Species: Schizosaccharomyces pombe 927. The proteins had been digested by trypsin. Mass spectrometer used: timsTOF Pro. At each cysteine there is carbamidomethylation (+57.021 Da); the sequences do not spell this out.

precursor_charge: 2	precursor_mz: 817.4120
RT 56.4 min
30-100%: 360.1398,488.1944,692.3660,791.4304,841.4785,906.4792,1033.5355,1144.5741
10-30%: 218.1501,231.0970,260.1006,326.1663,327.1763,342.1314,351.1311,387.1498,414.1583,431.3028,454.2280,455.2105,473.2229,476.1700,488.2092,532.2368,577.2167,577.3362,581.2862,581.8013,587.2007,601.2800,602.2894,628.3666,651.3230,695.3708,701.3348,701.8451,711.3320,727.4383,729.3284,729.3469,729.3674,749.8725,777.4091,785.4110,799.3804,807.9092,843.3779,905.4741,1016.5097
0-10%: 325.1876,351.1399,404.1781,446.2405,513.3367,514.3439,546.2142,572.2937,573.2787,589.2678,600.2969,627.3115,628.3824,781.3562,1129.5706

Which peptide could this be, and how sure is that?
LTEEQQNVDM[Oxidation]LVAK, very high

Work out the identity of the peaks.
218.1501 [y2 +AK]; 577.3362 [y5 +M[Oxidation]LV]; 692.3660 [y6 +D]; 791.4304 [y7 +V]; 905.4741 [y8 +N]; 1033.5355 [y9 +Q]; 473.2229 [b4]; 601.2800 [b5 +Q]; 729.3469 [b6 +Q]; 843.3779 [b7 +N]; 513.3367 [y5-CH4SO]; 628.3666 [y6-CH4SO]; 727.4383 [y7-CH4SO]; 841.4785 [y8-CH4SO]; 1016.5097 [y9-NH3]; 1144.5741 [y10-NH3]; 572.2937 [y10-H2O^2]; 701.3348 [y12-H2O^2]; 326.1663 [b3-H2O]; 455.2105 [b4-H2O]; 711.3320 [b6-H2O]; 785.4110 [precursor-CH4SO^2]; 231.0970 [internal TE]; 342.1314 [internal TEE-H2O]; 360.1398 [internal TEE]; 387.1498 [internal EEQ]; 488.1944 [internal TEEQ]

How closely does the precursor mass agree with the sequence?
We calculate m/z 817.4087, so the error is +4.0 ppm.

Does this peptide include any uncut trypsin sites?
No missed cleavages.